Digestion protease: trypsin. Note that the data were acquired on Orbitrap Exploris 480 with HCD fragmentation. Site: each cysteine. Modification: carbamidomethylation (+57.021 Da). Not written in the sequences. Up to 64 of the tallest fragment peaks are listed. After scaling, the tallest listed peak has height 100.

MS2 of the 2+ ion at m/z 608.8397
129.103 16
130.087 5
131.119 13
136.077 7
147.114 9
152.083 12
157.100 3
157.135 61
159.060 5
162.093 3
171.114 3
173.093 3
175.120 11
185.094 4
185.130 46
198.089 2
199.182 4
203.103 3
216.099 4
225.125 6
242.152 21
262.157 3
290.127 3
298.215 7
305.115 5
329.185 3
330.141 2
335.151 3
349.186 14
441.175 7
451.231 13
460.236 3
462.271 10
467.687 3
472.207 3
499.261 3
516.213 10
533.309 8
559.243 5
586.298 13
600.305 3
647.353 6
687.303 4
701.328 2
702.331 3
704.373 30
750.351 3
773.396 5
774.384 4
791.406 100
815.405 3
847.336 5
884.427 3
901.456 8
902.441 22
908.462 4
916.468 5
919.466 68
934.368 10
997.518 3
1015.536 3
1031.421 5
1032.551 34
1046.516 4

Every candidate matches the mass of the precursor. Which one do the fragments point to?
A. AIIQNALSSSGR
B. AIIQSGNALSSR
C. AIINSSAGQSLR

AIIQSGNALSSR, candidate B. Matched b and y fragment ions: 7 for A, 12 for B and 6 for C.

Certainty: firm, 99%
What each peak is: {"791.406": "y(8)", "919.466": "y(9)", "157.135": "a(2)", "185.130": "b(2)", "1032.551": "y(10)", "704.373": "y(7)", "902.441": "y(9)-NH3", "242.152": "int IQ", "349.186": "y(3)", "451.231": "y(9)-H2O^2+", "175.120": "y(1)", "462.271": "y(4)", "901.456": "y(9)-H2O", "533.309": "y(5)", "298.215": "b(3)", "647.353": "y(6)", "773.396": "y(8)-H2O", "774.384": "y(8)-NH3", "216.099": "int QS", "329.185": "int IQS", "460.236": "y(9)^2+", "198.089": "int QS-H2O", "330.141": "int SGNA"}